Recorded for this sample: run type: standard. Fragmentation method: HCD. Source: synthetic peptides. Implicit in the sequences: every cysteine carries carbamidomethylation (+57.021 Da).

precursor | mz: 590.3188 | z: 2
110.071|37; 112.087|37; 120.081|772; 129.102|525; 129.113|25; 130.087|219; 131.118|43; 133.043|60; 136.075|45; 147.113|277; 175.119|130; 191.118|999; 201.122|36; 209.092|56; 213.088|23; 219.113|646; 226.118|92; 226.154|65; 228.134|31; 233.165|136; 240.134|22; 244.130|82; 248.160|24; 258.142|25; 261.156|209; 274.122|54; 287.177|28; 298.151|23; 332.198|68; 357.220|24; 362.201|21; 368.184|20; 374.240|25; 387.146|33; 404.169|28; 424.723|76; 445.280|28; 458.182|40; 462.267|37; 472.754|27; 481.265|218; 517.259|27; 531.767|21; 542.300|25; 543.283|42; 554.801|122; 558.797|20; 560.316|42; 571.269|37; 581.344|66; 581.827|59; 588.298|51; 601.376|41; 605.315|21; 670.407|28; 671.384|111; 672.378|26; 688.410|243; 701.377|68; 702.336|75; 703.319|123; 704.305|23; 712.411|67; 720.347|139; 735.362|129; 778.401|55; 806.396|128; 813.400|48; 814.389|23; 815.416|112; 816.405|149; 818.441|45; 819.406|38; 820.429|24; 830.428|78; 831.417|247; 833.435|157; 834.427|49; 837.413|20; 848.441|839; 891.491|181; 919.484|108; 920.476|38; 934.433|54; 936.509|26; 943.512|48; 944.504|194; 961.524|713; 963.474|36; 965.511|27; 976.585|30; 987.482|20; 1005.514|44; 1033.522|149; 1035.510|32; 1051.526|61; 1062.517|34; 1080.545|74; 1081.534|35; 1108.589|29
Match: AFLCSRALNK [confident, 99%]
Formula: C51H86N16O14S
Monoisotopic mass: 1178.6230 Da
Explained intensity: 72%
Cleavages seen: 9 of 9
Observed mass: 1178.623 Da
Fragment matches: 147.113 [y1]; 261.156 [y2]; 374.240 [y3]; 445.280 [y4]; 601.376 [y5]; 688.410 [y6]; 848.441 [y7]; 424.723 [y7²⁺]; 961.524 [y8]; 481.265 [y8²⁺]; 1108.589 [y9]; 554.801 [y9²⁺]; 219.113 [b2]; 332.198 [b3]; 735.362 [b6]; 368.184 [b6²⁺]; 806.396 [b7]; 919.484 [b8]; 1033.522 [b9]; 129.102 [y1-H2O]; 130.087 [y1-NH3]; 244.130 [y2-NH3]; 670.407 [y6-H2O]; 671.384 [y6-NH3]; 830.428 [y7-H2O]; 831.417 [y7-NH3]; 943.512 [y8-H2O]; 944.504 [y8-NH3]; 472.754 [y8-NH3²⁺]; 191.118 [a2]; 778.401 [a7]; 891.491 [a8]; 228.134 [int(LN)]; 274.122 [int(LC)]; 404.169 [int(CSR)]; 517.259 [int(LCSR)]; 112.087 [imm(R-NH3)]; 120.081 [imm(F)]; 129.113 [imm(R)]; 133.043 [imm(C(cam))]